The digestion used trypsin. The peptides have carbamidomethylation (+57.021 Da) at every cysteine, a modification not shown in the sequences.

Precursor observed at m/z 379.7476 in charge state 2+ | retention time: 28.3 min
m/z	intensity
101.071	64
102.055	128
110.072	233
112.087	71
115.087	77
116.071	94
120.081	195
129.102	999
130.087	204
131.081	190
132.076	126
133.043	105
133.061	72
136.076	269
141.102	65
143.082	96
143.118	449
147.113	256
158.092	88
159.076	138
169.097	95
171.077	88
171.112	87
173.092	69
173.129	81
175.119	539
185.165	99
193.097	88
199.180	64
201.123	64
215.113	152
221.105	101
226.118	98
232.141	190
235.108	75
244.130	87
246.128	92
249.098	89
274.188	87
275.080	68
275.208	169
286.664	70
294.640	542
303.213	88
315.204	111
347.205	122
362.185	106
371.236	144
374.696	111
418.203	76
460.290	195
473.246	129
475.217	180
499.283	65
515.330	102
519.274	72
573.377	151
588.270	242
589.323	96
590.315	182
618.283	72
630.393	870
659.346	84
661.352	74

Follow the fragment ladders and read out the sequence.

The neutral mass of the precursor (m/z 379.7476, 2+) is 757.481 Da.

y series, C-terminal residue first, counted from water plus a proton (19.018):
y1 175.119: +156.101 = R
y3 347.205: +172.086 = possibly A + T (order not shown)
y4 460.290: +113.085 = L/I
y5 573.377: +113.087 = L/I
y6 630.393: +57.016 = G
Delta (MH+ - last y): 128.09 = K

From these steps alone: KGLL(172.086 Da)R. Read L as L or I.

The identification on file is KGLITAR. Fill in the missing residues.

172.086 Da is TA, whose residues add up to 172.085.
Peptide mass: 757.481 Da (calculated).

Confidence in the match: 0.98
Peak labels:
112.09  Imm-R-NH3
158.09  y1-NH3
169.10  b2-NH3
175.12  y1
347.21  y3
371.24  precursor-NH3^2
460.29  y4
573.38  y5
630.39  y6